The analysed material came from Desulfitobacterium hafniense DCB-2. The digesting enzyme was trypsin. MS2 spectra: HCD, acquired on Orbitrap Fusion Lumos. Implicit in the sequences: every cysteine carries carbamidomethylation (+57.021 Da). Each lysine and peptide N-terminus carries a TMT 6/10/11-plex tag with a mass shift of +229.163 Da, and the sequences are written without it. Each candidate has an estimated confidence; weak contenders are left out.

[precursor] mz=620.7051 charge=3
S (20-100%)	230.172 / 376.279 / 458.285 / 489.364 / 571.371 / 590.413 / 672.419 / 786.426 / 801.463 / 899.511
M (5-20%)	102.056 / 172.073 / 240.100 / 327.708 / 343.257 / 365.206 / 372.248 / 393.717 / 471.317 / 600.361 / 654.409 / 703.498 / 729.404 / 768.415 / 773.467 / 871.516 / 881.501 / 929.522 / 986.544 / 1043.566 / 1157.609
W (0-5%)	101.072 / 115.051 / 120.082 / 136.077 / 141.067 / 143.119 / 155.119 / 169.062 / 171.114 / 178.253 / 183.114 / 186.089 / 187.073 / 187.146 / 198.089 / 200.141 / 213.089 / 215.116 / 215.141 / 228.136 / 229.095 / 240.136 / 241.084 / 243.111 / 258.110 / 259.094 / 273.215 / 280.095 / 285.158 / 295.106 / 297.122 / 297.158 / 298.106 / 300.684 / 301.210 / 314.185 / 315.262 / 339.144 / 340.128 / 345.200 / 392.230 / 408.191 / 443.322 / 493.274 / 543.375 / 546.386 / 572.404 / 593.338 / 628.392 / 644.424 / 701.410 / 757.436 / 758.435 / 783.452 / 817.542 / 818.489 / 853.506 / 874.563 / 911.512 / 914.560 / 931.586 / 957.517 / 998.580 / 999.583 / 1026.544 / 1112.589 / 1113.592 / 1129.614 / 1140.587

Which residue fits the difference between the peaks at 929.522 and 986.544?
Spacing 57.022 -> glycine (G), residue mass 57.021.

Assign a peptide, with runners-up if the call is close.
IDLTEQGGNITLK - near certain, 99%

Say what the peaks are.
590.413: y3, 376.279: y1, 489.364: y2, 458.285: b2, 801.463: b5, 672.419: b4, 230.172: cleaved tag, 571.371: b3, 654.409: b4-H2O, 929.522: b6, 1157.609: b9, 1043.566: b8, 703.498: y4, 102.056: Imm-E, 773.467: a5, 343.257: b1, 986.544: b7, 172.073: GN internal, 240.100: EQ-H2O internal, 187.146: LT-CO internal, 229.095: GGN internal, 186.089: QG internal, 783.452: b5-H2O, 315.262: a1, 101.072: Imm-Q, 243.111: QGG internal, 644.424: a4, 200.141: NI-CO internal, 1129.614: a9, 543.375: a3, 228.136: NI internal, 931.586: y7, 1140.587: b9-NH3, 914.560: y7-NH3, 817.542: y5, 115.051: GG internal, 215.141: LT internal, 258.110: EQ internal, 572.404: y3-H2O, 1026.544: b8-NH3, 911.512: b6-H2O, 874.563: y6, 285.158: GNI internal

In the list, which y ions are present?
y1, y2, y3, y4, y5, y6 and y7.

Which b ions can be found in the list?
b1, b2, b3, b4, b5, b6, b7, b8 and b9.

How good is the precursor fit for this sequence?
The calculated m/z equals 620.6996; accordingly, the error equals +8.9 ppm.

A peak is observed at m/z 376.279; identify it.
The peak at m/z 376.279 is assigned to y1, which represents the last residue (K), charge 1+.